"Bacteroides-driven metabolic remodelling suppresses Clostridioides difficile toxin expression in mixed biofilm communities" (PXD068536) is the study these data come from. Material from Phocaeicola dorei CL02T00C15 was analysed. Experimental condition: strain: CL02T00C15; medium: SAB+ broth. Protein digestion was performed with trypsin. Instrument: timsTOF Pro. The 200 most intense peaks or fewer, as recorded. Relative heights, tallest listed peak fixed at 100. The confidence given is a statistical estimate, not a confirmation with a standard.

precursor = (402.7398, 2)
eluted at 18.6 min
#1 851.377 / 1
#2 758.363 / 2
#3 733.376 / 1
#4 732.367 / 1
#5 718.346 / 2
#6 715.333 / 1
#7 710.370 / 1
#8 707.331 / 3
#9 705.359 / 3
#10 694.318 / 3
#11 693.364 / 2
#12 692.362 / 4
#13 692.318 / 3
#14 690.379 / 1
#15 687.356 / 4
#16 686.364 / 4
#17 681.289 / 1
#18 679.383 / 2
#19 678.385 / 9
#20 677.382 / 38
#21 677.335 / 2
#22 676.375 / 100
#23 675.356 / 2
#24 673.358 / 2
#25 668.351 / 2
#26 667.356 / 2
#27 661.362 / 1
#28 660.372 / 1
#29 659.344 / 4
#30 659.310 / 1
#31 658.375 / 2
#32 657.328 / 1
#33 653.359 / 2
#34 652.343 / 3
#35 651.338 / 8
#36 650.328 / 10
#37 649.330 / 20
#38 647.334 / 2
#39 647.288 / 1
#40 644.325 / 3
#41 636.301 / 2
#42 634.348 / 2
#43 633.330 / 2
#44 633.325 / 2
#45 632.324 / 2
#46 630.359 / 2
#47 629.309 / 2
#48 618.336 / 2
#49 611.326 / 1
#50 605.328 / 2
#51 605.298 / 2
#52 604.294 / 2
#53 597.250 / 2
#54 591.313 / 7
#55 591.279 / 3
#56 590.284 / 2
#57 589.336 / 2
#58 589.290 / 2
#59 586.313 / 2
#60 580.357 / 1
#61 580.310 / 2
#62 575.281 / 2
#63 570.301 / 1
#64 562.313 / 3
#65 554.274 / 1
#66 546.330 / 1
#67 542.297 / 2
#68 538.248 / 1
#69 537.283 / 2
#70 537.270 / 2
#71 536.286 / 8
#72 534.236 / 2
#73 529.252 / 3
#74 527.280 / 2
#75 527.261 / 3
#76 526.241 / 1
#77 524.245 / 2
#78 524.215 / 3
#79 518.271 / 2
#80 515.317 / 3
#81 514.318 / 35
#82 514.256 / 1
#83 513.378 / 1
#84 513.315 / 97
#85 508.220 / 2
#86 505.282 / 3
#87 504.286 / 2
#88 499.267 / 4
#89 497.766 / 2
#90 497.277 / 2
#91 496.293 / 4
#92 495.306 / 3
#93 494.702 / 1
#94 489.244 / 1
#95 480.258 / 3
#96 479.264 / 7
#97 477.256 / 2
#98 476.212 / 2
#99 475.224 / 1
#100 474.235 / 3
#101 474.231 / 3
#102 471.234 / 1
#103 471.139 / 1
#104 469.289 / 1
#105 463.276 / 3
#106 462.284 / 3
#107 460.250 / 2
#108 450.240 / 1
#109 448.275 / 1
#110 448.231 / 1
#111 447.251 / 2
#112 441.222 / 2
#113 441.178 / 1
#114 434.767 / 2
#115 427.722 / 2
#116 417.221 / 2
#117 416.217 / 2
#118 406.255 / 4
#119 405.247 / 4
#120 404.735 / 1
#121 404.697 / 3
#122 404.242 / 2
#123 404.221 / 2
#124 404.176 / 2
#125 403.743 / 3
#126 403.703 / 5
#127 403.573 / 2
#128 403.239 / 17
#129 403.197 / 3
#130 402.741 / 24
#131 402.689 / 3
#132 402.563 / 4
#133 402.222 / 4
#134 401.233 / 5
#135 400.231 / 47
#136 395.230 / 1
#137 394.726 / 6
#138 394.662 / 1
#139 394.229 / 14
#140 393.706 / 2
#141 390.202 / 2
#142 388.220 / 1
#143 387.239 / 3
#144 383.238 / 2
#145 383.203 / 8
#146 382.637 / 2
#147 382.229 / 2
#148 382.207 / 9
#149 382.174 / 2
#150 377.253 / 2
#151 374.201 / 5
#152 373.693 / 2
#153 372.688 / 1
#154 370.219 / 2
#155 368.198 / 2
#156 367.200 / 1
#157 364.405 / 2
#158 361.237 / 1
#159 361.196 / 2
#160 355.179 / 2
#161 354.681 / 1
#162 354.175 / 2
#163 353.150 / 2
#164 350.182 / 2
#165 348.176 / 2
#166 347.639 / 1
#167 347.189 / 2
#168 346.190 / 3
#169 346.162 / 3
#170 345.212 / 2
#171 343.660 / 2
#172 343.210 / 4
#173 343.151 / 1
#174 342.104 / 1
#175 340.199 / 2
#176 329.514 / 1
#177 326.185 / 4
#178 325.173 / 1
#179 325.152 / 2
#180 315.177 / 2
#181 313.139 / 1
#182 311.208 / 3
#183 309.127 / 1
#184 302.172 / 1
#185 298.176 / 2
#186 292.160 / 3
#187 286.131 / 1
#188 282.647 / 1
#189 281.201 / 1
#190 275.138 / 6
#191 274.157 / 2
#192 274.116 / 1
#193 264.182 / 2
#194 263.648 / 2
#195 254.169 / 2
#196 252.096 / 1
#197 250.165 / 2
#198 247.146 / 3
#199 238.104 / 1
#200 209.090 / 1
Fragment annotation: 343.210 (y3); 400.231 (y4); 513.315 (y5); 676.375 (y6); 292.160 (b2); 405.247 (b3); 630.359 (b6); 326.185 (y3-NH3); 383.203 (y4-NH3); 496.293 (y5-NH3); 659.344 (y6-NH3); 274.157 (b2-H2O); 275.138 (b2-NH3); 387.239 (b3-H2O); 388.220 (b3-NH3); 542.297 (b5-NH3); 377.253 (a3); 394.229 (precursor-NH3^2); 402.741 (precursor^2); 401.233 (y4 M+1); 403.239 (precursor^2 M+1); 403.743 (precursor^2 M+2); 404.242 (precursor^2 M+3); 514.318 (y5 M+1); 515.317 (y5 M+2); 677.382 (y6 M+1); 678.385 (y6 M+2); 679.383 (y6 M+3)
Candidate: KYLGPAR
P(correct): 0.99
Mods: none
Precursor error: -0.4 ppm
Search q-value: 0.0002
Order taken from the database: P5-A6